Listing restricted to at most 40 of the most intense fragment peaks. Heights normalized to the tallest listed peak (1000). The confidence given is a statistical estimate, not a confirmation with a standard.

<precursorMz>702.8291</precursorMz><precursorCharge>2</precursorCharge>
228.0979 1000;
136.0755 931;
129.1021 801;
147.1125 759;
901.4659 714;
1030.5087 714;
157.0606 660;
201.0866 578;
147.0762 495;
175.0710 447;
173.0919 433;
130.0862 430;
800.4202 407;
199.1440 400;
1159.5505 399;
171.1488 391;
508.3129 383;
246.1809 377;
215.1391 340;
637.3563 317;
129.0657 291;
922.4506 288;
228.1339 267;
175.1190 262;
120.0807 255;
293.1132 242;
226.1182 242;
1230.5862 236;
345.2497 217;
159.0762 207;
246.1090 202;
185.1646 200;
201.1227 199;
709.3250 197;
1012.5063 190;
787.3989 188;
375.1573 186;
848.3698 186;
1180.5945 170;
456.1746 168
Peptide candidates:
1) SSAEETYEYVVK [0.99]
Modified residues: none | Elemental formula: C62H93N13O24 | Theoretical neutral mass: 1403.6456 Da | Error: -1.4 ppm | Intensity explained: 79% | Bond coverage: 10 of 11 | Precursor neutral mass: 1403.644 Da | Order not shown by the fragments: none
Ions assigned:
ion	m/z
y1	147.1125
y2	246.1809
y3	345.2497
y4	508.3129
y5	637.3563
y6	800.4202
y7	901.4659
y8	1030.5087
y9	1159.5505
y10	1230.5862
b2	175.0710
b3	246.1090
y1-H2O	129.1021
y1-NH3	130.0862
y8-H2O	1012.5063
b2-H2O	157.0606
b3-H2O	228.0979
a2	147.0762
internal SA	159.0762
internal VV-CO	171.1488
internal AE-CO	173.0919
internal VV	199.1440
internal AE	201.0866
internal YE	293.1132
internal YEY	456.1746
immonium Y	136.0755

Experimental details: The digesting enzyme was trypsin. Note that the data were acquired on Q Exactive HF with HCD fragmentation.